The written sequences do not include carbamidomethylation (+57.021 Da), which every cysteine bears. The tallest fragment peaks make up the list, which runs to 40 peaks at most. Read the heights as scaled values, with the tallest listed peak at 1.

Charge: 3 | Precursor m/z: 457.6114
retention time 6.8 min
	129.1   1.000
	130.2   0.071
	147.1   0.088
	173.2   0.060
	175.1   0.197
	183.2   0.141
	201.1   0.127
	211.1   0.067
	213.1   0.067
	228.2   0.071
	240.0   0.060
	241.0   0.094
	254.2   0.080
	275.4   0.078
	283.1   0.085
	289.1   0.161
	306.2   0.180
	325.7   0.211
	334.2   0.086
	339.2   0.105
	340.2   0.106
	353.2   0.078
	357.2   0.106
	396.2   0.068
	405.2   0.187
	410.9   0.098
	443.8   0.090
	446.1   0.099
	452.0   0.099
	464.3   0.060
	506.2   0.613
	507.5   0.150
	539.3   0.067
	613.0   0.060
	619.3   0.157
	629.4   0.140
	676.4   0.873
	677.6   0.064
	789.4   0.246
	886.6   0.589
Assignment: KEVKPLGLTVMR (prob. 99%)
Formula: C61H111N17O16S
Monoisotopic mass: 1369.8115 Da
Precursor mass error: +0.6 ppm
Share of listed intensity explained: 54%
Cleavages seen: 9 of 11
Measured neutral mass: 1369.812 Da
Residues the ladder does not order: K1-V3
Assigned peaks:
ion	m/z
y_6	676.4
y_4	506.2
y_8	886.6
y_7	789.4
y_1	175.1
y_3	405.2
y_2	306.2
y_2-NH3	289.1
y_5	619.3
b_3	357.2
b_3-NH3	340.2
precursor-H2O^3+	452.0
b_2-NH3	241.0
y_8^2+	443.8
y_11-H2O^2+	613.0

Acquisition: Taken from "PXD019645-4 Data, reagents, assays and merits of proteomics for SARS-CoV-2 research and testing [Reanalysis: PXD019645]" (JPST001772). Enzyme: trypsin. Mass spectrometer used: Orbitrap Fusion Lumos. The fragment scans are low resolution (about ±0.5 m/z).